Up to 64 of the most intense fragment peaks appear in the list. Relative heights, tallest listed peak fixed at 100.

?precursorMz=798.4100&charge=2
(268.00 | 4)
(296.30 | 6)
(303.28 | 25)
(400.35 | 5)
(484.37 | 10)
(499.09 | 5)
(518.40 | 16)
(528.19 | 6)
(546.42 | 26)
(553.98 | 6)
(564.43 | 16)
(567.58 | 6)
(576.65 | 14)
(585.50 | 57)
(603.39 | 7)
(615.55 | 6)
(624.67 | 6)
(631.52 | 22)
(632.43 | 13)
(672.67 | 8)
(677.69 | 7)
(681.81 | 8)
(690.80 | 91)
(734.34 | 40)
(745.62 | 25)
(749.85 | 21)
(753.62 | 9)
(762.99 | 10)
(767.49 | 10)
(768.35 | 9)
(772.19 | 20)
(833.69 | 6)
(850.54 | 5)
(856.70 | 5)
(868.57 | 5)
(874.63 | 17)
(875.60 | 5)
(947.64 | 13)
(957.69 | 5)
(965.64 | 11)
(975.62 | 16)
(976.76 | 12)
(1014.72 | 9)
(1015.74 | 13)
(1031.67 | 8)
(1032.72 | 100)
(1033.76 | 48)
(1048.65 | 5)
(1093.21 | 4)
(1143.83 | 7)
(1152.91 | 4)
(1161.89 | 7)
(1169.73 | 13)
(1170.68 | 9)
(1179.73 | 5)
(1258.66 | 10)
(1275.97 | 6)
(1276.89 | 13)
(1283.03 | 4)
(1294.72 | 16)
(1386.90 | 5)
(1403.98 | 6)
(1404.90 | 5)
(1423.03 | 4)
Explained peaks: 296.30 b3-H2O; 303.28 y2; 400.35 y3-NH3; 546.42 b5-H2O; 564.43 b5; 576.65 y10-H2O++; 585.50 y10++; 603.39 b6-H2O; 631.52 y5; 690.80 y12++; 734.34 y13++; 850.54 b8; 856.70 y7-H2O; 874.63 y7; 875.60 y7 M+1; 947.64 b9-H2O; 957.69 y8-H2O; 965.64 b9; 975.62 y8; 976.76 y8 M+1; 1014.72 y9-H2O; 1015.74 y9-NH3; 1032.72 y9; 1033.76 y9 M+1; 1048.65 b10-H2O; 1169.73 y10; 1170.68 y10 M+1; 1179.73 b11
Possible peptides:
  ESPLHGTQN[Deamidated]TINKR | 0.50
  ESPLHGTQ[Deamidated]NTINKR | 0.35
  ESPLHGTQNTIN[Deamidated]KR | 0.10
The peaks do not settle the modification site.
Protein: Avidin (AVD, P02701); Species: Gallus gallus; Precursor neutral mass: 1594.805 Da

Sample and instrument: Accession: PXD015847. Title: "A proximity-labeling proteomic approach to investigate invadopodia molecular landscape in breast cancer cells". Origin (species): Homo sapiens. Sample conditions: strain: MDA-MB-231; material: cells; extract: avidin pulldown of biotinylated proteins. Enzyme: trypsin. Instrument = LTQ Orbitrap Velos. Fragments were measured at unit resolution, so match them within 0.5 m/z.